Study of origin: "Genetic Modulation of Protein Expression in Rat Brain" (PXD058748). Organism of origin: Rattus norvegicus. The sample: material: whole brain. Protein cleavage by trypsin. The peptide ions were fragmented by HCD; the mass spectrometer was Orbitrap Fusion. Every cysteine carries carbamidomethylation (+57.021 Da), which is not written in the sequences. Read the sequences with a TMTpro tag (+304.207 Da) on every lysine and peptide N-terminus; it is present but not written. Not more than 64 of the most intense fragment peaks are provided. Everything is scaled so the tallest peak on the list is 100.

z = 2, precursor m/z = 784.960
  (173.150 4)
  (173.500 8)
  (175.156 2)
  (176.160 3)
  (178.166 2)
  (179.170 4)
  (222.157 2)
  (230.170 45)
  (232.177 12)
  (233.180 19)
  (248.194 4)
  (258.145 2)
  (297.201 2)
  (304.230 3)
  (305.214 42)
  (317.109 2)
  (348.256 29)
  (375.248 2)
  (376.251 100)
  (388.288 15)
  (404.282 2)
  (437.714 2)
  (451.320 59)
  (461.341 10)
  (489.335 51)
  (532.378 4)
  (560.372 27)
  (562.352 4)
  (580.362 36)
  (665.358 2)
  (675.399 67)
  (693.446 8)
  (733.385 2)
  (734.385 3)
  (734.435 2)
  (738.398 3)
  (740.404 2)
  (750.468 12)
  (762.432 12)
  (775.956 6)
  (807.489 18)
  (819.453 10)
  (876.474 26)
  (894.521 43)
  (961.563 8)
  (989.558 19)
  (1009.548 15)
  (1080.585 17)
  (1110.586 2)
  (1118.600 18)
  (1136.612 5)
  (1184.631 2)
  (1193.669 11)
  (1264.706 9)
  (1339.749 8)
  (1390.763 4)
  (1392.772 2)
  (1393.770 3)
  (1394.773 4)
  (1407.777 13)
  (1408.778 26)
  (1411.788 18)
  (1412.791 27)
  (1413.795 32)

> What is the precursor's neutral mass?
The calculation (m/z − 1.00728) × 2 returns 1567.905 Da.

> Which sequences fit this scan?
  ALADSGGIEK, probability 0.99

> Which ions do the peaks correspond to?
376.25 = b1; 675.40 = b4; 451.32 = y1; 489.34 = b2; 894.52 = y6; 305.21 = tag ion; 580.36 = y2; 348.26 = a1; 560.37 = b3; 876.47 = b7; 989.56 = b8; 807.49 = y5; 1118.60 = b9; 1080.59 = y8; 1009.55 = y7; 750.47 = y4; 762.43 = b5; 1193.67 = y9; 819.45 = b6; 461.34 = a2; 961.56 = a8; 693.45 = y3; 775.96 = p-H2O^2+; 532.38 = a3; 562.35 = y2-H2O; 734.44 = a5; 317.11 = DSGG internal

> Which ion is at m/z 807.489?
What appears at m/z 807.489 is y5, namely the last 5 residues (GGIEK), charge 1+.

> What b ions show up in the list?
b1, b2, b3, b4, b5, b6, b7, b8 and b9.